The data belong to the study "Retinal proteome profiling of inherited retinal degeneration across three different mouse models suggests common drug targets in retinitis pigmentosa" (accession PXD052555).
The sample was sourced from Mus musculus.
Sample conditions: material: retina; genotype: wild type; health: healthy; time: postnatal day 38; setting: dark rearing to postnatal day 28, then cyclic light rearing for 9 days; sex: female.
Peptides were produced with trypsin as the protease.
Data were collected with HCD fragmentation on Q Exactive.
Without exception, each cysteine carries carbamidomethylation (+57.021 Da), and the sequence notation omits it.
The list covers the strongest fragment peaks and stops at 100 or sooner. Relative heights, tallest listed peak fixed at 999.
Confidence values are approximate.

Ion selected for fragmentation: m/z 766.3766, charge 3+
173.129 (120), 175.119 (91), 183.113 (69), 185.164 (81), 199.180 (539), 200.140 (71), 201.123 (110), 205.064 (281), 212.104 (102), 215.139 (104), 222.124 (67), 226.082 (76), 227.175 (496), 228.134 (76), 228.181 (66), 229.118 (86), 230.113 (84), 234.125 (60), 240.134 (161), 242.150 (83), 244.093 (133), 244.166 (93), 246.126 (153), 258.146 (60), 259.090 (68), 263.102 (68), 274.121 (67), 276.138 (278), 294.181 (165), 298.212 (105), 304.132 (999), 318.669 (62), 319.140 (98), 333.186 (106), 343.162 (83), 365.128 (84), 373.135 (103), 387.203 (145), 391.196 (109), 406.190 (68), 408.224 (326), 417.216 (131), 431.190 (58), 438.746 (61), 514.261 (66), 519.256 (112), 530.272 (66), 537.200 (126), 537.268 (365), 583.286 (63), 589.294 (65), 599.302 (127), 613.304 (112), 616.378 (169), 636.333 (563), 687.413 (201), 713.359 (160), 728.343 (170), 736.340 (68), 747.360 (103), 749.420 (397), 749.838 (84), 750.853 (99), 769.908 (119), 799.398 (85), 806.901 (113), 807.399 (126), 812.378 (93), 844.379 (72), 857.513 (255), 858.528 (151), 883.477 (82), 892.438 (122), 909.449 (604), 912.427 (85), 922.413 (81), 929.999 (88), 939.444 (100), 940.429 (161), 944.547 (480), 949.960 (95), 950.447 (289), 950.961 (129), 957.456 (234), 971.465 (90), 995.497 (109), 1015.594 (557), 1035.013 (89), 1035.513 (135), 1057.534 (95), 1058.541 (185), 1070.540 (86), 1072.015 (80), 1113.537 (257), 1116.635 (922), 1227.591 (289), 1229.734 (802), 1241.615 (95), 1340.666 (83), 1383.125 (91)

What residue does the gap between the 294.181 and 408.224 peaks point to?
The gap amounts to 114.043; the matching residue is asparagine (N) at residue mass 114.043.

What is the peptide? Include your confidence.
LLENEETQINGFCIVENFK (99%)

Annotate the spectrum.
y7 at 909.449, y5 at 636.333, a2 at 199.180, b2 at 227.175, y6 at 749.420, y4 at 537.268, y3 at 408.224, y10 at 1227.591, y9 at 1113.537, b8 at 957.456, b6 at 728.343, y2 at 294.181, b8-NH3 at 940.429, b5 at 599.302, y4-H2O at 519.256, y3-NH3 at 391.196, internal ENE at 373.135, b8-H2O at 939.444, internal NGF at 319.140, b11 at 1241.615, b7-NH3 at 812.378, y16^2+ at 971.465, b9 at 1070.540, internal GFC at 365.128, internal VEN at 343.162, y11 at 1340.666, y5^2+ at 318.669

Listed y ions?
y2, y3, y4, y5, y6, y7, y9, y10, y11 and y16.